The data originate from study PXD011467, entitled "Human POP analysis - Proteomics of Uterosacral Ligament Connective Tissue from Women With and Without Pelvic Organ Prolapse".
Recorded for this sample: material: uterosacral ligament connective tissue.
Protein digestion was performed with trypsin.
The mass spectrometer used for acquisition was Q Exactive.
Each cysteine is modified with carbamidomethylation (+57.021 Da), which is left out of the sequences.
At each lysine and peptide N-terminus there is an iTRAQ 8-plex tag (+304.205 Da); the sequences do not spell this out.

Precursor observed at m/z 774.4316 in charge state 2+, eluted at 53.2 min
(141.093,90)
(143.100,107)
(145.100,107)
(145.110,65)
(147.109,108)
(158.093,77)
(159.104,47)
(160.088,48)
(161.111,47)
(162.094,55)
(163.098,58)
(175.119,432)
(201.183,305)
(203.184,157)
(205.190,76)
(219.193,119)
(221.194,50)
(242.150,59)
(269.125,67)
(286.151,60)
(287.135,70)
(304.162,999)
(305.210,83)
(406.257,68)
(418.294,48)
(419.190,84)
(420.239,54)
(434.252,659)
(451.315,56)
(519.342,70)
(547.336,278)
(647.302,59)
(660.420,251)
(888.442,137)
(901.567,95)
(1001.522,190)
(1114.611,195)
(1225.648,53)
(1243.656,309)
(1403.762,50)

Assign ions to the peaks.
* 158.09 = y(1)-NH3+
* 175.12 = y(1)+
* 242.15 = internal-LQ
* 286.15 = y(2)-H2O+
* 287.14 = y(2)-NH3+
* 304.16 = y(2)+
* 406.26 = a(1)+
* 419.19 = y(3)+
* 434.25 = b(1)+
* 519.34 = a(2)+
* 547.34 = b(2)+
* 647.30 = y(5)+
* 660.42 = b(3)+
* 888.44 = y(7)+
* 901.57 = b(5)+
* 1001.52 = y(8)+
* 1114.61 = y(9)+

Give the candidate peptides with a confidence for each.
EILLQVEDER - 99%

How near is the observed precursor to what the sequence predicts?
The computed m/z is 774.4327; the error is therefore -1.5 ppm.

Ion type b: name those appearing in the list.
b1, b2, b3 and b5.

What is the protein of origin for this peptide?
Myosin-11 (MYH11, P35749), residues 1853 to 1862.

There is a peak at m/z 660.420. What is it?
m/z 660.420 = b(3)+; the first 3 residues (EIL), charge 1+.